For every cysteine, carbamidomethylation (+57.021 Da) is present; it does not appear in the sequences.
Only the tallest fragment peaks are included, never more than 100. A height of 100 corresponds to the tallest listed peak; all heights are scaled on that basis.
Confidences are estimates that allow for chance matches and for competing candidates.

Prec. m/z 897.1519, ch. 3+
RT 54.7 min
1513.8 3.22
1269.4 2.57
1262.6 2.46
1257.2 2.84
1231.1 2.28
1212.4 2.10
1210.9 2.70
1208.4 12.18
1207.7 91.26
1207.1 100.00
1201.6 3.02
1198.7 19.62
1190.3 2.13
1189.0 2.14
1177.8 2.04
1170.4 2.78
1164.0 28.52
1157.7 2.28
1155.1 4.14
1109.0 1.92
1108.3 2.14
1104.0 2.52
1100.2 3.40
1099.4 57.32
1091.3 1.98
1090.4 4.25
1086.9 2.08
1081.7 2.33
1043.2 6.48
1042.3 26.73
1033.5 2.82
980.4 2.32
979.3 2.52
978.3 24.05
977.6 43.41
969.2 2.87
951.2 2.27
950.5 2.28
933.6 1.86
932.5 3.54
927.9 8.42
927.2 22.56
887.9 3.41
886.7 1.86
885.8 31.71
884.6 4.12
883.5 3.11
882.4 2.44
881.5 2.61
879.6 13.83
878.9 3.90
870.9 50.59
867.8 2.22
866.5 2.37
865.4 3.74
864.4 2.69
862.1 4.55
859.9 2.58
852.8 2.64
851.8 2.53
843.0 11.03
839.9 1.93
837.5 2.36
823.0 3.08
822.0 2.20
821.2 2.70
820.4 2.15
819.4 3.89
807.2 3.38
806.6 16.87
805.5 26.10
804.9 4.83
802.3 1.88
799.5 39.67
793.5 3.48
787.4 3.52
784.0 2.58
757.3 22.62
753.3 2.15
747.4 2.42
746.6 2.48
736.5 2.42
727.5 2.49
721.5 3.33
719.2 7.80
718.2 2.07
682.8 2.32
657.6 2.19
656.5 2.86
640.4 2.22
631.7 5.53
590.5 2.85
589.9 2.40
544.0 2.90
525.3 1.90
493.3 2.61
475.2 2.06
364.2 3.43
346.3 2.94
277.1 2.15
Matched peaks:
1157.7: y12
721.5: y15^2 +QGV
757.3: y16^2 +A
870.9: y18^2 +QV
927.2: y19^2 +L
977.6: y20^2 +T
1042.3: y21^2 +E
1099.4: y22^2 +N
1164.0: y23^2 +E
1207.1: y24^2 +S
805.5: y24^3
843.0: y25^3 +L
277.1: b2 +YL
364.2: b3 +S
493.3: b4 +E
950.5: b8
819.4: b7-18
932.5: b8-18
933.6: b8-18 iso1
Best hit: YLSENETLQVAQGVAGAVLDKGSVLK - 0.99
Calculated monoisotopic mass: 2688.4334 Da | Matched intensity: 47% | Cleavages seen: 11 of 25 | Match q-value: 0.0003 | Protein: Inosine-5'-monophosphate dehydrogenase (P50098) | Location: 424-449

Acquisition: The material is from Trypanosoma brucei. Recorded for this sample: material: bloodstream-form cells, affinity-purified protein complexes; extract: tandem affinity purification eluate. Digested with trypsin. The mass spectrometer used was LTQ Orbitrap, with CID as the fragmentation method. The fragment scans are low resolution (about ±0.5 m/z).